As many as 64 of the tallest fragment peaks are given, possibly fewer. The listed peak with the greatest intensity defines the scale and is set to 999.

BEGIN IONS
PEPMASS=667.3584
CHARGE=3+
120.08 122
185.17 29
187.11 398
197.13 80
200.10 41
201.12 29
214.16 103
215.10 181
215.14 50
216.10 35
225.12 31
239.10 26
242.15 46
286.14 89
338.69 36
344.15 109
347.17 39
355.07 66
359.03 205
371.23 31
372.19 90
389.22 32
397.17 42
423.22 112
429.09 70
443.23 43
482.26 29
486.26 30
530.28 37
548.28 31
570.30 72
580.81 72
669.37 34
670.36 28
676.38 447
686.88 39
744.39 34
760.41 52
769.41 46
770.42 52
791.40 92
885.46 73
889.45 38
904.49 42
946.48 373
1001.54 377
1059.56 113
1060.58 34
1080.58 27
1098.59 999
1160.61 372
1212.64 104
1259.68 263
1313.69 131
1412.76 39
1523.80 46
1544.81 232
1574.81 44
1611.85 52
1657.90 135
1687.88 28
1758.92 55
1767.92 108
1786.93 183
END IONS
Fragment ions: y5 = 676.38; y5++ = 338.69; y6 +D = 791.40; y7 +I = 904.49; y8 +P = 1001.54; y9 +P = 1098.59; y10 +N = 1212.64; y11 +T = 1313.69; y12 +V = 1412.76; y14 +AQ = 1611.85; y15 +F = 1758.92; b2 +QL = 242.15; b3 +F = 389.22; y9-H2O = 1080.58; b2-NH3 = 225.12; b3-NH3 = 372.19; b4-NH3 = 443.23; b5-H2O = 570.30; b6-H2O = 669.37; b6-NH3 = 670.36; b7-H2O = 770.42; a2 = 214.16; int(AQ) = 200.10; int(VT) = 201.12; int(TN) = 216.10; int(FAQ) = 347.17; int(PPID) = 423.22; F immonium = 120.08
Likeliest peptide: QLFAQVTNPPIDPFREK [high]
Modifications: none; Molecular formula: C92H142N24O26; Calculated mass: 1999.0527 Da; Bond coverage: 10 of 16; Precursor neutral mass: 1999.053 Da; Residues whose order the peaks leave open: Q1-L2, A4-Q5, P13-K17

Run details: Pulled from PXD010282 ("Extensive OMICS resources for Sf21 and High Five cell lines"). Species in the dataset: Spodoptera frugiperda and Trichoplusia ni. Conditions of this sample: strain: High Five; material: cells; extract: tryptic peptides, high pH reversed-phase prefractionated; method: MaxQuant Andromeda peak list, HCD FTMS. Proteins were proteolysed with trypsin. Charge deconvolution was applied to those fragments whose charge was readable.